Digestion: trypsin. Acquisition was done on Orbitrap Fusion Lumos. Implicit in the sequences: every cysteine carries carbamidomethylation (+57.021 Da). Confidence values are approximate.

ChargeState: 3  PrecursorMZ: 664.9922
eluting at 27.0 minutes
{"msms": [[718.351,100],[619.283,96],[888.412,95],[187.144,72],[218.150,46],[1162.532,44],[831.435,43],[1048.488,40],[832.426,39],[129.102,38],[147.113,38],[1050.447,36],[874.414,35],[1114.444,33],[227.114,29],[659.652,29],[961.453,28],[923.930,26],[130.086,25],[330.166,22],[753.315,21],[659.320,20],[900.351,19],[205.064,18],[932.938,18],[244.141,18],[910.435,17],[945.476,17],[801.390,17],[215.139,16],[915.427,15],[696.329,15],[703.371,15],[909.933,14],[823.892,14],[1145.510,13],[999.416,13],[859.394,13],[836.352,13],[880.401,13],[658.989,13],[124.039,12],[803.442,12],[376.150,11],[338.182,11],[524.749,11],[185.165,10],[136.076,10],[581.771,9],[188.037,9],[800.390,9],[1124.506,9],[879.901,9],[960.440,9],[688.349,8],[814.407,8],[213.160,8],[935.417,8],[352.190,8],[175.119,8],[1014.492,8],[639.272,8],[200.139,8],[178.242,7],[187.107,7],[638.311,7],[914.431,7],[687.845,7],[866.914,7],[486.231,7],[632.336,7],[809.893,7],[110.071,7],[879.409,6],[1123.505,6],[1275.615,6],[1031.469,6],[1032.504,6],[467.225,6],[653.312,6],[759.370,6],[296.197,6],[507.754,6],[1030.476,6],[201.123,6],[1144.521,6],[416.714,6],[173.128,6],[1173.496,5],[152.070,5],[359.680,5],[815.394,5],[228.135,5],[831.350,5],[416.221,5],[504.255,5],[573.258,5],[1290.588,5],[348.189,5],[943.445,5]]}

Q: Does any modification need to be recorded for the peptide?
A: No, there is none to report.

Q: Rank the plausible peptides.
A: SRPYDVLNSEEAREEAK (firm)

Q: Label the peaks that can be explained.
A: 129.10 = y1-H2O | 130.09 = y1-NH3 | 136.08 = imm. Y | 147.11 = y1 | 185.17 = int. VL-CO | 200.14 = y2-H2O | 201.12 = y2-NH3 | 213.16 = int. VL | 218.15 = y2 | 227.11 = b2-NH3 | 228.14 = int. LN | 244.14 = b2 | 330.17 = y3-NH3 | 352.19 = y6++ | 359.68 = b6++ | 376.15 = int. PYD | 416.22 = b7++ | 416.71 = y7++ | 486.23 = int. EEAR | 504.26 = b4 | 507.75 = b9-H2O++ | 524.75 = y9++ | 573.26 = y10-NH3++ | 581.77 = y10++ | 619.28 = b5 | 632.34 = y5 | 638.31 = y11++ | 658.99 = p-H2O+++ | 659.32 = p-NH3+++ | 659.65 = p-NH3+++ 13C | 687.85 = y12++ | 688.35 = y12++ 13C | 703.37 = y6 | 718.35 = b6 | 759.37 = b13++ | 803.44 = a7 | 814.41 = b7-NH3 | 815.39 = y7-NH3 | 823.89 = b14++ | 831.44 = b7 | 879.41 = b15-H2O++ | 879.90 = b15-NH3++ | 880.40 = b15-NH3++ 13C | 888.41 = b15++ | 923.93 = b16++ | 943.45 = y8-H2O | 945.48 = b8 | 961.45 = y8 | 1014.49 = b9-H2O | 1030.48 = y9-H2O | 1031.47 = y9-NH3 | 1032.50 = b9 | 1048.49 = y9 | 1144.52 = b10-NH3 | 1145.51 = y10-NH3 | 1162.53 = y10 | 1275.62 = y11 | 1290.59 = b11